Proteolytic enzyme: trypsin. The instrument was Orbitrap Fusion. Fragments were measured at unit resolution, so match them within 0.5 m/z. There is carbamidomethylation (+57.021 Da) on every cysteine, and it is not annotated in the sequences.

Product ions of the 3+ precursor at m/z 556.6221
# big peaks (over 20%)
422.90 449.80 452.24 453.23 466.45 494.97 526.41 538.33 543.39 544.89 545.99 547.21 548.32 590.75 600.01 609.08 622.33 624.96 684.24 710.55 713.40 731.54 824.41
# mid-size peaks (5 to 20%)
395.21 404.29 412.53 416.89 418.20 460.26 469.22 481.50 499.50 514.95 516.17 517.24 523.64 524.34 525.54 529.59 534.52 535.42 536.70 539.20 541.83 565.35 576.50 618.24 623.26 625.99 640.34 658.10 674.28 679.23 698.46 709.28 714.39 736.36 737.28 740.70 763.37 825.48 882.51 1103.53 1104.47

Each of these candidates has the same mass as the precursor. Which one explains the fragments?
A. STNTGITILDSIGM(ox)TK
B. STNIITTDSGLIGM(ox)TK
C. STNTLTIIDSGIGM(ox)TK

Answer: C
Count the b and y ions that match: 6 for A, 8 for B and 16 for C.

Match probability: 0.99
Fragment ions: y3 +M(ox)TK = 395.21, y4 +G = 452.24, y5 +I = 565.35, y6 +G = 622.33, y7 +S = 709.28, y8 +D = 824.41, y9++ +I = 469.22, y11++ +TI = 576.50, y14++ +NTL = 740.70, b5 = 517.24, b6 +T = 618.24, b8++ +II = 422.90, b11 +DSG = 1103.53, b12++ +I = 609.08, b7-H2O = 713.40, b11-H2O++ = 543.39, b7 or y14-H2O++ = 731.54, y4 isotope = 453.23, y8 isotope = 825.48, b11 isotope = 1104.47